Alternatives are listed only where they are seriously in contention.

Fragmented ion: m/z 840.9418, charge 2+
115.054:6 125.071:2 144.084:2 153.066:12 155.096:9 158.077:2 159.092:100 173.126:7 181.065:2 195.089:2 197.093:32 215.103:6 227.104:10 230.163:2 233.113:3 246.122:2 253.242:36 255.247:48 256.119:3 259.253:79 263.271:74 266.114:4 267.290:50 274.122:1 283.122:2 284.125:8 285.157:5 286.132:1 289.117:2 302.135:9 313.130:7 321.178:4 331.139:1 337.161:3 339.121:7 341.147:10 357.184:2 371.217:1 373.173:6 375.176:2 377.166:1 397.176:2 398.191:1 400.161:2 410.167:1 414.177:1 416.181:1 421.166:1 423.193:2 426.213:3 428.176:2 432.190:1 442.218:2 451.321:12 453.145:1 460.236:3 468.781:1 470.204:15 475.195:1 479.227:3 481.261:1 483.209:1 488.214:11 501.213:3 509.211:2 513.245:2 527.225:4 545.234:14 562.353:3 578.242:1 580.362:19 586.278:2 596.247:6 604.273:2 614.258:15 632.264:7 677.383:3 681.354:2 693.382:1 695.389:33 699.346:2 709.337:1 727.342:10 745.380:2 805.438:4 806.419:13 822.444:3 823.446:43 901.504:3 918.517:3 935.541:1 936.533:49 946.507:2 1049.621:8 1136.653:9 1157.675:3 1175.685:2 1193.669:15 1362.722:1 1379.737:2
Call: (+42.01)-ATSWGSILQDEK(+304.21), probability 99%
PTMs: acetylation on the N-terminus and a TMTpro tag on K12
Formula: C68[13C]7H118N16[15N]2O25
Calculated monoisotopic mass: 1679.8691 Da
Precursor mass error: -0.0 ppm
Matched intensity: 49%
Observed mass: 1679.869 Da
Fragment matches:
mz,ion
451.321,y1
580.362,y2
695.389,y3
823.446,y4
936.533,y5
1049.621,y6
1136.653,y7
1193.669,y8
1379.737,y9
215.103,b2
302.135,b3
488.214,b4
545.234,b5
632.264,b6
562.353,y2-H2O
677.383,y3-H2O
805.438,y4-H2O
806.419,y4-NH3
918.517,y5-H2O
1362.722,y9-NH3
197.093,b2-H2O
284.125,b3-H2O
470.204,b4-H2O
527.225,b5-H2O
614.258,b6-H2O
727.342,b7-H2O
604.273,a6
313.130,SWG-H2O internal
331.139,SWG internal
432.190,TSWG internal
159.092,imm W

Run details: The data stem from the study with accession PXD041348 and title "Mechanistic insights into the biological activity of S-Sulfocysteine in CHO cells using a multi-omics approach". The sample was sourced from Cricetulus griseus. Recorded for this sample: run type: fraction series; strain: CHO-K1 GS; material: cells; extract: tryptic peptides, high pH reversed-phase fraction; fraction: fraction 2. enzyme=trypsin. Instrument for these spectra: timsTOF Pro.